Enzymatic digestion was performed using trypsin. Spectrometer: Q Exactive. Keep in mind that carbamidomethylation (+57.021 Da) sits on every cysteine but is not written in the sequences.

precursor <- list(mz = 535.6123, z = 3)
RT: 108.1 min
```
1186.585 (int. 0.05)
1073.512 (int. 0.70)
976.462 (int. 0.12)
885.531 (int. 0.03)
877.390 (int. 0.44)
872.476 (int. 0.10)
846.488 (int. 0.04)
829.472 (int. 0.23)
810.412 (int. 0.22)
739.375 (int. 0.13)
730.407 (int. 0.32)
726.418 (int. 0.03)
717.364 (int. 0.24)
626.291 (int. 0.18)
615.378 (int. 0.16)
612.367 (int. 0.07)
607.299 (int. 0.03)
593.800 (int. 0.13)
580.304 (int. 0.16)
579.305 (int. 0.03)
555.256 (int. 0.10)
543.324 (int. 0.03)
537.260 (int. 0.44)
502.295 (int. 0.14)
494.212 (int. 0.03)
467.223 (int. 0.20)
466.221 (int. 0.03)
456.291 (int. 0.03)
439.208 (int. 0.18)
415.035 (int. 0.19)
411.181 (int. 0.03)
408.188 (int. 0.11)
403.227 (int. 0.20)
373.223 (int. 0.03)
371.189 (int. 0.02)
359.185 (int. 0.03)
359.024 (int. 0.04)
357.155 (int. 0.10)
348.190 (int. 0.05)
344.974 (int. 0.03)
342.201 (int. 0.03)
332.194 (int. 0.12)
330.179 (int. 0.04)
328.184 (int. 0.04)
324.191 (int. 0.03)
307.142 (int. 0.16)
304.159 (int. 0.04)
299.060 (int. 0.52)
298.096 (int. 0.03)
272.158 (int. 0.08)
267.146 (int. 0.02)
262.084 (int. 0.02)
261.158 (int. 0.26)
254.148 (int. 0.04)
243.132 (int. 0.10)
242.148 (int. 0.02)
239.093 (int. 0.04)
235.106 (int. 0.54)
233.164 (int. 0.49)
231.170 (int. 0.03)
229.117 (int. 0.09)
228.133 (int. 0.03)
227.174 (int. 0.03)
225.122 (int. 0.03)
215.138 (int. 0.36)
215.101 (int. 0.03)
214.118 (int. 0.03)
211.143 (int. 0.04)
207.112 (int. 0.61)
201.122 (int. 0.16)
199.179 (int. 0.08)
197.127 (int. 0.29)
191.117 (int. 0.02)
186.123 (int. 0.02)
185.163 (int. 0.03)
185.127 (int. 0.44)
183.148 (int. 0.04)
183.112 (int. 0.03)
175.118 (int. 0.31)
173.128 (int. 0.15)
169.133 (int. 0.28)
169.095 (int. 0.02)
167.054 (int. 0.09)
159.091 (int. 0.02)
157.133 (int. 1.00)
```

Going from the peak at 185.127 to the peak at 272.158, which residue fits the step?
The interval measures 87.031 and matches serine (S), residue mass 87.032.

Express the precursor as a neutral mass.
1603.815 Da, calculated as (m/z − 1.00728) × 3.

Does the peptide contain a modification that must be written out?
No, there is none to report.

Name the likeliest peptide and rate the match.
1. ALSFLPVCHIYER (prob. 0.99)

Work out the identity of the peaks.
a2 = 157.133 | y1 = 175.118 | b2 = 185.127 | b3-H2O = 254.148 | b3 = 272.158 | y2 = 304.159 | internal LSF-H2O = 330.179 | internal LSF = 348.190 | internal PVC = 357.155 | y5++ = 359.185 | internal CHI = 411.181 | y3 = 467.223 | internal PVCH = 494.212 | y8++ = 537.260 | y4 = 580.304 | y9++ = 593.800 | internal PVCHI = 607.299 | y5 = 717.364 | y6 = 877.390 | y7 = 976.462 | y8 = 1073.512 | y9 = 1186.585

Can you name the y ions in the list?
y1, y2, y3, y4, y5, y6, y7, y8 and y9.